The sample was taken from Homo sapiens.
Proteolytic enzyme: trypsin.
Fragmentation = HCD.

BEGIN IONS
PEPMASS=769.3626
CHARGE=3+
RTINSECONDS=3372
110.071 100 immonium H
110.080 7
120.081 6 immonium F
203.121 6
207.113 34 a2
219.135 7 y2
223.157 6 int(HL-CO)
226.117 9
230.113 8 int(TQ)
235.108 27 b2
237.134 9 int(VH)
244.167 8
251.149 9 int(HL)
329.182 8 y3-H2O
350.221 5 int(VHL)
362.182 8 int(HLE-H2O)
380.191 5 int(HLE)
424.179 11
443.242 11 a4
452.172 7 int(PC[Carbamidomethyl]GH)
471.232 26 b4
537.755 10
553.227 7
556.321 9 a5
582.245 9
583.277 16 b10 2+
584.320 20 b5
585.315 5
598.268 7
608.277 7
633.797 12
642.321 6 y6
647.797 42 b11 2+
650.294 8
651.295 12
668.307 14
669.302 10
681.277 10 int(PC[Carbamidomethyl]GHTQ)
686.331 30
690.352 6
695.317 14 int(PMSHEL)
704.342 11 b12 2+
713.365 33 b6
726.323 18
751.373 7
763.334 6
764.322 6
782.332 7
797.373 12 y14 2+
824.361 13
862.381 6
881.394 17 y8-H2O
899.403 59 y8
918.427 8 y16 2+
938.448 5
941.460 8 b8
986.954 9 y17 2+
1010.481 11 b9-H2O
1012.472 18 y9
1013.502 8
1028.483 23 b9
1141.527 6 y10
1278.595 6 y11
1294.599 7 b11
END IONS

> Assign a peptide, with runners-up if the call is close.
SFVHLEPMSHELPC[Carbamidomethyl]GHTQTV
Conf.: high

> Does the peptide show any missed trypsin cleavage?
No missed sites.

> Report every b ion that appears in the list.
b2, b4, b5, b6, b8, b9, b10, b11 and b12.

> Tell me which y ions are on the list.
y2, y6, y8, y9, y10, y11, y14, y16 and y17.

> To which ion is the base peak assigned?
Assignment for m/z 110.071: immonium H, i.e. the immonium ion of histidine.